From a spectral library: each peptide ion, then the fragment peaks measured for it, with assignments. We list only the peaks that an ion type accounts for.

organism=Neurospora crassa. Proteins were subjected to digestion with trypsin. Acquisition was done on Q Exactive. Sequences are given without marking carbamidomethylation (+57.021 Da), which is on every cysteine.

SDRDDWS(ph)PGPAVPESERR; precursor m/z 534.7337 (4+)
102.06:202 (E immonium)
112.09:366 (R-NH3 immonium)
157.11:106 (y1-H2O)
158.09:106 (y1-NH3)
159.09:81 (W immonium)
166.11:331 (y2++)
175.12:1000 (y1)
226.12:394 (y5+++)
268.17:77 (internal PAV)
274.15:237 (y4++)
331.22:111 (y2)
347.52:254 (y9+++)
387.20:855 (y6++)
436.73:188 (y7++)
460.26:190 (y3)
472.26:429 (y8++)
520.78:755 (y9++)
549.29:604 (y10++)
589.22:309 (b5)
597.82:89 (y11++)
599.28:76 (internal PESER)
756.36:326 (y6-NH3)
773.39:400 (y6)
840.39:91 (y15-H3PO4++)
844.33:234 (b7-H3PO4)
Probability: 99%

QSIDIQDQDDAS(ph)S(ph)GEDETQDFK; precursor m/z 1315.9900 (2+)
101.07:234 (a1)
102.06:52 (E immonium)
120.08:43 (F immonium)
129.10:374 (y1-H2O)
130.09:175 (y1-NH3)
147.11:399 (y1)
188.10:82 (a2)
198.09:322 (b2-H2O)
199.07:90 (b2-NH3)
201.12:359 (internal SI)
216.10:302 (b2)
229.12:392 (internal ID)
230.12:52 (internal TQ)
242.15:153 (internal IQ)
244.09:253 (internal QD)
276.17:54 (y2-H2O)
294.18:770 (y2)
311.17:272 (b3-H2O)
312.16:217 (b3-NH3)
316.15:174 (internal SID)
329.18:205 (b3)
357.18:173 (internal DIQ)
409.21:229 (y3)
426.20:548 (b4-H2O)
427.18:1000 (b4-NH3)
429.24:55 (internal SIDI)
444.21:344 (b4)
519.26:61 (y4-H2O)
520.24:57 (y4-NH3)
537.27:89 (y4)
539.28:95 (b5-H2O)
540.27:183 (b5-NH3)
638.31:298 (y5)
667.34:59 (b6-H2O)
750.34:49 (y6-NH3)
767.36:156 (y6)
782.36:61 (b7-H2O)
882.38:259 (y7)
1137.47:54 (y10-H3PO4)
1375.50:56 (y12-H3PO4)
Probability: 99%

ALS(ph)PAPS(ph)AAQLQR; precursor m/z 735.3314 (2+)
101.07:70 (Q immonium)
112.09:21 (R-NH3 immonium)
157.13:100 (a2)
175.12:211 (y1)
185.13:79 (b2)
254.15:145 (b3-H3PO4)
286.15:19 (y2-NH3)
303.18:65 (y2)
336.10:117 (internal S(ph)PA)
351.20:112 (b4-H3PO4)
352.13:98 (b3)
416.26:56 (y3)
422.24:126 (b5-H3PO4)
426.74:102 (y8-H3PO4++)
475.73:177 (y8++)
510.78:18 (y10-H3PO4++)
544.32:75 (y4)
615.36:77 (y5)
755.42:66 (y7-H3PO4)
852.47:1000 (y8-H3PO4)
923.52:69 (y9-H3PO4)
1020.56:113 (y10-H3PO4)
Probability: 99%

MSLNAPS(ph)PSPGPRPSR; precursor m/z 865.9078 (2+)
104.05:31 (M immonium)
112.09:53 (R-NH3 immonium)
155.08:28 (internal PG)
158.09:30 (y1-NH3)
167.08:73 (internal PS-H2O)
169.10:36 (internal AP)
175.12:177 (y1)
185.09:41 (internal PS)
186.09:28 (internal NA)
191.09:26 (a2)
201.12:26 (internal SL)
219.08:58 (b2)
228.13:40 (internal LN)
299.17:24 (internal LNA)
314.15:64 (b3-H2O)
315.17:39 (internal SLN)
332.16:30 (b3)
341.19:37 (y3-H2O)
359.20:88 (y3)
386.20:48 (internal SLNA)
446.21:47 (b4)
466.76:29 (y9-H2O++)
475.76:202 (y9++)
499.23:25 (b5-H2O)
517.24:74 (b5)
558.80:190 (y11-H3PO4++)
594.32:39 (y12-H3PO4++)
651.34:41 (y13-H3PO4++)
749.41:52 (y7-NH3)
766.43:101 (y7)
816.92:1000 (p-H3PO4++)
933.49:31 (y9-NH3)
950.52:92 (y9)
1116.60:59 (y11-H3PO4)
Probability: 99%

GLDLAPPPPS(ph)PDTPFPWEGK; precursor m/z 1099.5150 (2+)
120.08:467 (F immonium)
129.10:802 (y1-H2O)
130.09:215 (y1-NH3)
143.12:230 (a2)
147.11:357 (y1)
171.11:353 (b2)
186.12:137 (y2-H2O)
187.11:188 (y2-NH3)
204.13:547 (y2)
286.14:664 (b3)
300.16:175 (internal DLA)
315.17:281 (y3-H2O)
333.18:254 (y3)
413.18:226 (internal PWE)
519.26:155 (y4)
616.31:1000 (y5)
621.79:140 (y11-H3PO4++)
670.33:176 (y12-H3PO4++)
718.85:268 (y13-H3PO4++)
767.38:225 (y14-H3PO4++)
815.90:350 (y15-H3PO4++)
860.43:261 (y7)
961.48:264 (y8)
1173.57:232 (y10)
Probability: 95%